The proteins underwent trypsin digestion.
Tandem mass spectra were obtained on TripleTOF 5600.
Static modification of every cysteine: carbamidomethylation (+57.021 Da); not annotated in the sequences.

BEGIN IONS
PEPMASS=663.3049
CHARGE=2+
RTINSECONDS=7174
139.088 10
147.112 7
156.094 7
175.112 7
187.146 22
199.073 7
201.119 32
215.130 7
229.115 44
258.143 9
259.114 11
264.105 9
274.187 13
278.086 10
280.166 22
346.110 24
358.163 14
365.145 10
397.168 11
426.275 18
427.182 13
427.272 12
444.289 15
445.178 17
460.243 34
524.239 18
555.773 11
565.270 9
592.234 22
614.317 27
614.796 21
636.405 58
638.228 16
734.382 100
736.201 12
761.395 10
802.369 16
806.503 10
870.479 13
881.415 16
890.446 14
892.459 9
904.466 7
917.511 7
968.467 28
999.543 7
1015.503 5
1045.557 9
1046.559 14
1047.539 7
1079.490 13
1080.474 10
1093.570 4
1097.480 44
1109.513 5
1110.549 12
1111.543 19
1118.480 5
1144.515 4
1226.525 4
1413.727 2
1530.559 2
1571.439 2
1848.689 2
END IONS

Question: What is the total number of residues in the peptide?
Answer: It contains 11 residues.

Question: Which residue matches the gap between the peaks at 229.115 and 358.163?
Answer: The difference is 129.048, which corresponds to glutamate (E), residue mass 129.043.

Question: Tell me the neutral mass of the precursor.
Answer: 1324.595 Da, from (m/z − 1.00728) × 2.

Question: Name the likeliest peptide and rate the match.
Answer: VEESM[+15.9949]PLS[+79.9663]PLK, probability 0.99

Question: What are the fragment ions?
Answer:
mz,ion
147.112,y(1)
201.119,a(2)
229.115,b(2)
358.163,b(3)
426.275,y(4)-H3PO4
427.182,b(4)-H2O
524.239,y(4)
592.234,b(5)
614.317,p-H3PO4++
636.405,y(6)-H3PO4
734.382,y(6)
802.369,b(7)
870.479,y(8)-H3PO4
881.415,y(7)
968.467,y(8)
1079.490,y(9)-H2O
1080.474,y(9)-NH3
1097.480,y(9)
1226.525,y(10)